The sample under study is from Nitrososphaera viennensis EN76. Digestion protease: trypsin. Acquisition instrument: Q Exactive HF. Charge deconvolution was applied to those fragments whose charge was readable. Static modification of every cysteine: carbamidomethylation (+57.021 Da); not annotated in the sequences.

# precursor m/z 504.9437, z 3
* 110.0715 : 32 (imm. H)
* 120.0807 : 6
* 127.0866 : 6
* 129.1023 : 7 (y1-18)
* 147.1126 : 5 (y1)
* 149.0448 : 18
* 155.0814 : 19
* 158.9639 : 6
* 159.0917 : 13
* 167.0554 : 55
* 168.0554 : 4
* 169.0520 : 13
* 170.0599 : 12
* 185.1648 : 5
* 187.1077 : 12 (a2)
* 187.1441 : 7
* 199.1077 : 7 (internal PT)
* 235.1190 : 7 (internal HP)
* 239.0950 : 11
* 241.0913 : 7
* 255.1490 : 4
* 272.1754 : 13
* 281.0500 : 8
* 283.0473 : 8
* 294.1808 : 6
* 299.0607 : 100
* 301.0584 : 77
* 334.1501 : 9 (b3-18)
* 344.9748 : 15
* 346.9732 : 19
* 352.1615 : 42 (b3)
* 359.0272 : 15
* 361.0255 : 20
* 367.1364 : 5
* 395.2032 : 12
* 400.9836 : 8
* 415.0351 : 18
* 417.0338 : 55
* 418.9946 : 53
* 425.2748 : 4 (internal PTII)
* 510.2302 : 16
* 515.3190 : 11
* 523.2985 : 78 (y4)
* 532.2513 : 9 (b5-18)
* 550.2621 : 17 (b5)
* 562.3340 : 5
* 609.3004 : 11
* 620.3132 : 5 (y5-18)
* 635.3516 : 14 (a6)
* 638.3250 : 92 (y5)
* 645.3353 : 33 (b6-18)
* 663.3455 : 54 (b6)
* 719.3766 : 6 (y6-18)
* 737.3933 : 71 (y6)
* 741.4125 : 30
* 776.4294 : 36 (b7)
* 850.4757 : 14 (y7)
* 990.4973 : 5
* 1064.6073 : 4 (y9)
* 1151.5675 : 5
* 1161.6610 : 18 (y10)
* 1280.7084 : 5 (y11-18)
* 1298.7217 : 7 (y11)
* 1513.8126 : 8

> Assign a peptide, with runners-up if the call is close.
1. DVHPTIIVDGYRK (near certain)

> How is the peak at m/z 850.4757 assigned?
m/z 850.4757 = y7; the last 7 residues (IVDGYRK), charge 1+.

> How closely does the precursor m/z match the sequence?
Error -0.2 ppm vs. calculated m/z 504.9438.

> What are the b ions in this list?
b3, b5, b6 and b7.

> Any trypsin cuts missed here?
1, after R12.